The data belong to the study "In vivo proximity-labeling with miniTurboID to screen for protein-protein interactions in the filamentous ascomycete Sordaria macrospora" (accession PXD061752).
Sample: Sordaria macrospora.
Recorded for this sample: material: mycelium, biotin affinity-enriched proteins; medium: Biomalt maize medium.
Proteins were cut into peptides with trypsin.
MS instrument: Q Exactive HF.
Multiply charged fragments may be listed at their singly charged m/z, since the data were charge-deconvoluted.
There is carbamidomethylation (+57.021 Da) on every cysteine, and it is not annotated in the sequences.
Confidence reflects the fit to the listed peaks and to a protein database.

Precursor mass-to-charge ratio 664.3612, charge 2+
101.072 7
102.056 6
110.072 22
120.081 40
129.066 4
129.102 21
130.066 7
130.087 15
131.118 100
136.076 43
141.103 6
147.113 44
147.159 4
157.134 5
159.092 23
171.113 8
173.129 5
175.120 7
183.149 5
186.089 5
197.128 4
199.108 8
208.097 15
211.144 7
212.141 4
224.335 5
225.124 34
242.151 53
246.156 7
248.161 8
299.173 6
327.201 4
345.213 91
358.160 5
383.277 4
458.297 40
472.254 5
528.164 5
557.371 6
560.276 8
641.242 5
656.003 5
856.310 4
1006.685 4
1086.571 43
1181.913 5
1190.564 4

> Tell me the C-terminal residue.
Residue: lysine (K).

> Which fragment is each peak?
y1 +K	147.113
y2 +T	248.161
y3 +P	345.213
y4 +L	458.297
y5 +V	557.371
y10	1086.571
b2 +LQ	242.151
b3 +G	299.173
y1-H2O	129.102
y1-NH3	130.087
y3-H2O	327.201
b2-NH3	225.124
b6-NH3	641.242
internal PT-CO	171.113
internal LP-CO	183.149
internal QG	186.089
internal PT	199.108
internal LP	211.144
internal DEL	358.160
imm Q	101.072
imm E	102.056

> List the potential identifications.
* LQGDDELVLPTK 0.99

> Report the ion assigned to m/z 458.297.
You are looking at y4 at m/z 458.297, which corresponds to the last 4 residues (LPTK), charge 1+.

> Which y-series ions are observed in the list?
y1, y2, y3, y4, y5 and y10.